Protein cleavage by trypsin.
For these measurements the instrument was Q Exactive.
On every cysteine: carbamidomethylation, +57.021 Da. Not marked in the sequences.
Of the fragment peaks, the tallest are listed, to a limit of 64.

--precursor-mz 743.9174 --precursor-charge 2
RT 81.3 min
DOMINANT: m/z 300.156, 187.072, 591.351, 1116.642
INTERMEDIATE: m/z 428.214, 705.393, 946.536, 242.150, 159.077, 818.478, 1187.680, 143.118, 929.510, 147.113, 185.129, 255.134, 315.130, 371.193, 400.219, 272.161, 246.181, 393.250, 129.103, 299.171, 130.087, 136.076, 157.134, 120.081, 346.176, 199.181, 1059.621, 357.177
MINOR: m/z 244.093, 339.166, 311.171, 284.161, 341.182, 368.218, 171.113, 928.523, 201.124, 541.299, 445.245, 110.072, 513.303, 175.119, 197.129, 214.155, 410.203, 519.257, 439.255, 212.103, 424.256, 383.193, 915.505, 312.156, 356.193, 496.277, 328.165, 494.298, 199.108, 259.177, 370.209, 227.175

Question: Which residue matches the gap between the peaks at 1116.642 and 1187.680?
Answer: The peaks are 71.038 apart, matching alanine (A) with residue mass 71.037.

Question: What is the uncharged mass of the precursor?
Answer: Taking the proton mass 1.00728 off the m/z and then multiplying by 2 gives 1485.820 Da.

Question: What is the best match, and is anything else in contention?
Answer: DALAGIQLNPTFVK (almost certain, 99%)

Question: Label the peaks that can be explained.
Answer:
- immonium F, 120.081
- y1-H2O, 129.103
- y1-NH3, 130.087
- int(GI-CO), 143.118
- y1, 147.113
- int(AL-CO), 157.134
- a2, 159.077
- int(GI), 171.113
- int(AL), 185.129
- b2, 187.072
- int(PT), 199.108
- int(NP), 212.103
- int(IQ-CO), 214.155
- int(IQ), 242.150
- y2, 246.181
- a3, 272.161
- int(GIQ), 299.171
- b3, 300.156
- int(PTF-H2O), 328.165
- int(PTF), 346.176
- int(QLN), 356.193
- int(AGIQ), 370.209
- b4, 371.193
- y3, 393.250
- a5, 400.219
- b5-H2O, 410.203
- b5, 428.214
- int(PTFV), 445.245
- y4, 494.298
- a6, 513.303
- b6, 541.299
- y5, 591.351
- y6, 705.393
- y7, 818.478
- y8-H2O, 928.523
- y8-NH3, 929.510
- y8, 946.536
- y9, 1059.621
- y10, 1116.642
- y11, 1187.680

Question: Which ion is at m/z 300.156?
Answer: m/z 300.156 represents b3, namely the first 3 residues (DAL), charge 1+.

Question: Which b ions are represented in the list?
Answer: b2, b3, b4, b5 and b6.